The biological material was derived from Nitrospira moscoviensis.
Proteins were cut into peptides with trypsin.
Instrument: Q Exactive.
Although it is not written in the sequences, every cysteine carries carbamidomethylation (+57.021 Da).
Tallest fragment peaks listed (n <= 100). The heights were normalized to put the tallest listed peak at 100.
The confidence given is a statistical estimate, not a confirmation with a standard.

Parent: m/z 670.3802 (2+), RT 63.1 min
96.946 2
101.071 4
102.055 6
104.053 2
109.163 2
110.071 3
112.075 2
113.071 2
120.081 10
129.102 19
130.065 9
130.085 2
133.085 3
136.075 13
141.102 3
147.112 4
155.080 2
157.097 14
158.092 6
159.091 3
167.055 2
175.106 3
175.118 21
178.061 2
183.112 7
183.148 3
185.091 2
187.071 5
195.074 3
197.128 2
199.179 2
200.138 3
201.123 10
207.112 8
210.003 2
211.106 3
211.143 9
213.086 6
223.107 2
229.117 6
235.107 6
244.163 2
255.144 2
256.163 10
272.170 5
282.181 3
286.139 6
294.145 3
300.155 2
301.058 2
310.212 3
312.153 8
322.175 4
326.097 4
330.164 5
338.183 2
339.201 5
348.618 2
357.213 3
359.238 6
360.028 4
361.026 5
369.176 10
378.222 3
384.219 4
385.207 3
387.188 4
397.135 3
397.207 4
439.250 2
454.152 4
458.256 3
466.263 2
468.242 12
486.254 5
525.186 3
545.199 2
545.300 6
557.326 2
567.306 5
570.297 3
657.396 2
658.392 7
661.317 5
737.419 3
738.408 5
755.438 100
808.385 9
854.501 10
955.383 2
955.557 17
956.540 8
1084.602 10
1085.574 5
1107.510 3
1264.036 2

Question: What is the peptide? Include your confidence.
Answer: VGVETVPLGELAR (confidence 99%)

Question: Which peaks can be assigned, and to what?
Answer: 175.118 [y1]; 359.238 [y3]; 545.300 [y5]; 658.392 [y6]; 755.438 [y7]; 378.222 [y7²⁺]; 854.501 [y8]; 955.557 [y9]; 1084.602 [y10]; 157.097 [b2]; 256.163 [b3]; 385.207 [b4]; 486.254 [b5]; 158.092 [y1-NH3]; 737.419 [y7-H2O]; 738.408 [y7-NH3]; 468.242 [b5-H2O]; 567.306 [b6-H2O]; 129.102 [a2]; 357.213 [a4]; 458.256 [a5]; 183.112 [int(TV-H2O)]; 183.148 [int(PL-CO)]; 187.071 [int(GE)]; 197.128 [int(VP)]; 201.123 [int(TV)]; 211.106 [int(VE-H2O)]; 211.143 [int(PL)]; 229.117 [int(VE)]; 286.139 [int(GVE)]; 300.155 [int(LGE)]; 310.212 [int(VPL)]; 312.153 [int(VET-H2O)]; 330.164 [int(VET)]; 387.188 [int(GVET)]; 397.207 [int(PLGE)]; 102.055 [E immonium]

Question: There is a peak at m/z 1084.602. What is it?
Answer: The m/z 1084.602 peak is y10, meaning the last 10 residues (ETVPLGELAR), charge 1+.